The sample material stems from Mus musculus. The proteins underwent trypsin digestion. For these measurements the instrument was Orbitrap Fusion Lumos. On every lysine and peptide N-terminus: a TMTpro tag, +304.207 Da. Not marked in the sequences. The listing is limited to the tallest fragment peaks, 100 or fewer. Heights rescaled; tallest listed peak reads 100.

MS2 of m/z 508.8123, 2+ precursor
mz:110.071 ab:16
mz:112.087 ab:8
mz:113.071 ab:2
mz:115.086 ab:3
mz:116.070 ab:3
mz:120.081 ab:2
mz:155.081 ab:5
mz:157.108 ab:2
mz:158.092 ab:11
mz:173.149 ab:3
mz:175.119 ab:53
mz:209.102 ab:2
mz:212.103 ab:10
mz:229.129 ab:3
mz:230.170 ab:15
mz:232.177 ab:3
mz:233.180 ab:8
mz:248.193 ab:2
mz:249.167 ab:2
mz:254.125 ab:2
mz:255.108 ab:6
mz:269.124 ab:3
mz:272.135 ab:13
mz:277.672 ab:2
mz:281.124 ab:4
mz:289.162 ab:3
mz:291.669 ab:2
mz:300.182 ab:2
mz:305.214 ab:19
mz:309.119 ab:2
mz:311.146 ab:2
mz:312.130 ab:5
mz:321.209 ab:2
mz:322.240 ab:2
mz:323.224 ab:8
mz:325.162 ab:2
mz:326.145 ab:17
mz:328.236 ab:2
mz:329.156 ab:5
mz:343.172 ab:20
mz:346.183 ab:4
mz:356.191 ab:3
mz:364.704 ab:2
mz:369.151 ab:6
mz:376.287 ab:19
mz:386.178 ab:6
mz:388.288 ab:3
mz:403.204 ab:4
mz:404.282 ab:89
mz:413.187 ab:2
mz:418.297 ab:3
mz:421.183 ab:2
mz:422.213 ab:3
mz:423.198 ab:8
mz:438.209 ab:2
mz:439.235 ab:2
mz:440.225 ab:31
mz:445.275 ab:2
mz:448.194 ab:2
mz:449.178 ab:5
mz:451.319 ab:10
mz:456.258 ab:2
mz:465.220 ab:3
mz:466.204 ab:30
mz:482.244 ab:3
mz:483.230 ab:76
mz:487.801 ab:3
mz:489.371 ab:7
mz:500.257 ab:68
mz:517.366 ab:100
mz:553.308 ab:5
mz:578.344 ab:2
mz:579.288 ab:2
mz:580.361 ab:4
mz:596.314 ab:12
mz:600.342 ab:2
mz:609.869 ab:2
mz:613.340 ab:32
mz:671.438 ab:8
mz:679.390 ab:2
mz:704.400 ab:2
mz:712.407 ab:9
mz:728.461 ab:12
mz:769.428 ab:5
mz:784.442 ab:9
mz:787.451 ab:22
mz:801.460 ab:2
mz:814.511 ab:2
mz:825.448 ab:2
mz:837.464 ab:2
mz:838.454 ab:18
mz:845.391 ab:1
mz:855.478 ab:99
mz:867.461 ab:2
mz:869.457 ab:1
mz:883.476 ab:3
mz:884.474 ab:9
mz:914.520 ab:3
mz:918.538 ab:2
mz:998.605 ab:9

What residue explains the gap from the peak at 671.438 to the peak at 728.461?
The gap amounts to 57.023; the matching residue is glycine (G) at residue mass 57.021.

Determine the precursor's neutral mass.
Computed: 1015.610 Da. Method: (m/z − 1.00728) × 2.

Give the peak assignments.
{"175.119": "y1 +R", "289.162": "y2 +N", "346.183": "y3 +G", "403.204": "y4 +G", "500.257": "y5 +P", "613.340": "y6 +I", "404.282": "b1 +V", "517.366": "b2 +I", "671.438": "b4 +PG", "728.461": "b5 +G", "157.108": "y1-H2O", "158.092": "y1-NH3", "272.135": "y2-NH3", "329.156": "y3-NH3", "386.178": "y4-NH3", "483.230": "y5-NH3", "596.314": "y6-NH3", "376.287": "a1", "489.371": "a2", "155.081": "int. PG", "212.103": "int. PGG", "326.145": "int. PGGN", "112.087": "Imm-R-NH3", "305.214": "tag ion"}

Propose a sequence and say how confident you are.
#1 VIPGGNR - almost certain

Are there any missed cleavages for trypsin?
Zero.

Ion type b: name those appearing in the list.
b1, b2, b4 and b5.